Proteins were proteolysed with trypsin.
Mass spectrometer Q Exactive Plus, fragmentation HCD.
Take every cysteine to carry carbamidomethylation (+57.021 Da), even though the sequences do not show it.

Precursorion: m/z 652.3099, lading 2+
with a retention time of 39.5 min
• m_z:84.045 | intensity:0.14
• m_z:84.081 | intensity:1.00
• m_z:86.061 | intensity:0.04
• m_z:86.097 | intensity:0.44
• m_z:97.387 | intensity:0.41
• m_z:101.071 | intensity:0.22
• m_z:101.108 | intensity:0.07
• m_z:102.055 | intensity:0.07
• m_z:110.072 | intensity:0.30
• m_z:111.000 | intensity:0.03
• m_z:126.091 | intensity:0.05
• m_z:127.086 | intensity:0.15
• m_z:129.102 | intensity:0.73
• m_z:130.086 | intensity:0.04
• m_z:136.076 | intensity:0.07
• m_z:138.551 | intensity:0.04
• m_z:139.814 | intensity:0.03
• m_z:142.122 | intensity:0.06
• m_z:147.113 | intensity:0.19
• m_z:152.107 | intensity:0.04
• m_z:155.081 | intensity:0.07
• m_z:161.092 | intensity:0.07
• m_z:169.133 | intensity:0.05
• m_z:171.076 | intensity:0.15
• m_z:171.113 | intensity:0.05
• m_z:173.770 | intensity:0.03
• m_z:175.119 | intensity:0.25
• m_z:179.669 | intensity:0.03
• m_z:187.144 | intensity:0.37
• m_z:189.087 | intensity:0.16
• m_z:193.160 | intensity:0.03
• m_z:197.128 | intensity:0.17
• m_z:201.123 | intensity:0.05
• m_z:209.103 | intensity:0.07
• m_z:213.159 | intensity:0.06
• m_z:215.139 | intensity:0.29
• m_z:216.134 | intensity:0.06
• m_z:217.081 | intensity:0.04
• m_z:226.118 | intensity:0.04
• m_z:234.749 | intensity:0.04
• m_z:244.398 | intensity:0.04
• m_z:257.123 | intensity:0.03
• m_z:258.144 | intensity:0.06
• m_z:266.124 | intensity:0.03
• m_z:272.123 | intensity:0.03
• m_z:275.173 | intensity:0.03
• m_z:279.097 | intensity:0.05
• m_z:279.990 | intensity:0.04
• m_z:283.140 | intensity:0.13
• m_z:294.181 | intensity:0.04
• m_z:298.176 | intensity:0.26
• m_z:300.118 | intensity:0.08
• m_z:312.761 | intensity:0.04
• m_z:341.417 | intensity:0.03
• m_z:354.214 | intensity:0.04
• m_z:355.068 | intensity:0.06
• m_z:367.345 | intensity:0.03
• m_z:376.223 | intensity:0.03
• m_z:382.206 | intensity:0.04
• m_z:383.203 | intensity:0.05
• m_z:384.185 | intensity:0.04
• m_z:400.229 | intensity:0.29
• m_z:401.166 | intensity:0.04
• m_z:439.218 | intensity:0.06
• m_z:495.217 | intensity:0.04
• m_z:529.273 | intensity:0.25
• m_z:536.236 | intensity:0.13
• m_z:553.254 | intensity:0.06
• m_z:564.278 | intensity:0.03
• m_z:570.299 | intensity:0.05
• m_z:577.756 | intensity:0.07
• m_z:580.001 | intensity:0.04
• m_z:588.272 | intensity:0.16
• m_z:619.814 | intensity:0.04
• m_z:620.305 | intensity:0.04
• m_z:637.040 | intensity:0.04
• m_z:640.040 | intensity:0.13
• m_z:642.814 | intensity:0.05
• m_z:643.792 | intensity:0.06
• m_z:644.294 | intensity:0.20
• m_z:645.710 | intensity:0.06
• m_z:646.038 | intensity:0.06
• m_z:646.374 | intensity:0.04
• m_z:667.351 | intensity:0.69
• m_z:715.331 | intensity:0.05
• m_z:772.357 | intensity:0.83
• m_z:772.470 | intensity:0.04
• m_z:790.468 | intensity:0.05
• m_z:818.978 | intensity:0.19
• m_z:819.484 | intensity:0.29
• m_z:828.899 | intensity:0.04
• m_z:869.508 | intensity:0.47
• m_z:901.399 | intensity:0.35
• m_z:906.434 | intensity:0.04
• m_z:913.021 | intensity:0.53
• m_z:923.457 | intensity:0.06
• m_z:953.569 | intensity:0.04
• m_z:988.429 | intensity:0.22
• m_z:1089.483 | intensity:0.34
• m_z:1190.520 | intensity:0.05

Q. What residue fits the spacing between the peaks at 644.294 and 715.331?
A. Difference 71.037, in line with alanine (A) (residue mass 71.037).

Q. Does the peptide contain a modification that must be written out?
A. No, nothing to report.

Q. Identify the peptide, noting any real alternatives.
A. LTTSEGADEPQR
Probability: 0.99
Competing matches: -

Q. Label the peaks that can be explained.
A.
175.12,y1
400.23,y3
529.27,y4
644.29,y5
715.33,y6
772.36,y7
901.40,y8
988.43,y9
1089.48,y10
1190.52,y11
215.14,b2
383.20,y3-NH3
536.24,y10-H2O²⁺
197.13,b2-H2O
298.18,b3-H2O
187.14,a2
643.79,precursor-NH3²⁺
84.05,imm. E-H2O
86.10,imm. L/I
101.07,imm. Q
102.06,imm. E

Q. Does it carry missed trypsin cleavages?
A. None were missed.

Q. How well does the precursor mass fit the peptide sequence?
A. With a calculated m/z of 652.3099, the error comes to +0.1 ppm.

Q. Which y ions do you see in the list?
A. y1, y3, y4, y5, y6, y7, y8, y9, y10 and y11.

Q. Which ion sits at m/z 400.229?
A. What appears at m/z 400.229 is y3, namely the last 3 residues (PQR), charge 1+.